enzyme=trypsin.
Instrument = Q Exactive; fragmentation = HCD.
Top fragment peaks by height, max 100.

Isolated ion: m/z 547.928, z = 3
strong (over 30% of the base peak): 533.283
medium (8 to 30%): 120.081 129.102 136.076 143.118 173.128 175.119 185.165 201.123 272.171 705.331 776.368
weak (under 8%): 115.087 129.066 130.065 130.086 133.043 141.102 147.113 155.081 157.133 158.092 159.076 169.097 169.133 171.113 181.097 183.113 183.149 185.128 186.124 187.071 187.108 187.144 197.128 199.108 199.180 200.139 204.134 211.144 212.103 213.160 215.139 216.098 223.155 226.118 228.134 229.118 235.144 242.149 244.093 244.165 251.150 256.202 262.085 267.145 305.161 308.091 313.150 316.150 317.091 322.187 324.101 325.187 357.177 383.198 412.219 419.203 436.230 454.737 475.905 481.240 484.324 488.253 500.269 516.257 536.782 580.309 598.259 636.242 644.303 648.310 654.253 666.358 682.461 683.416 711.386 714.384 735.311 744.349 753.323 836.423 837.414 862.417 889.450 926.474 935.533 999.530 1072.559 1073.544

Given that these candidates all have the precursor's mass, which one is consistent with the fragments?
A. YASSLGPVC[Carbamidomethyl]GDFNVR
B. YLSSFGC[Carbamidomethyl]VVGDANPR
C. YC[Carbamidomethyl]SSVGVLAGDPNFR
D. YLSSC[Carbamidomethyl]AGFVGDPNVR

C, YC[Carbamidomethyl]SSVGVLAGDPNFR.

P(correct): 0.99
Interpreted peaks: y_1 = 175.119 | y_2 = 322.187 | y_3 = 436.230 | y_4 = 533.283 | y_4 2+ = 267.145 | y_5 = 648.310 | y_6 = 705.331 | y_7 = 776.368 | y_8 = 889.450 | b_2 = 324.101 | b_6 = 654.253 | b_7 = 753.323 | y_1-NH3 = 158.092 | y_2-NH3 = 305.161 | y_3-NH3 = 419.203 | y_4-NH3 = 516.257 | b_6-H2O = 636.242 | b_7-H2O = 735.311 | int AG = 129.066 | int LA-CO = 157.133 | int SV-H2O = 169.097 | int LA = 185.128 | int VL-CO = 185.165 | int SV = 187.108 | int PN = 212.103 | int VL = 213.160 | int LAG = 242.149 | int AGD = 244.093 | int LAGD = 357.177 | F immonium = 120.081 | C(cam) immonium = 133.043 | Y immonium = 136.076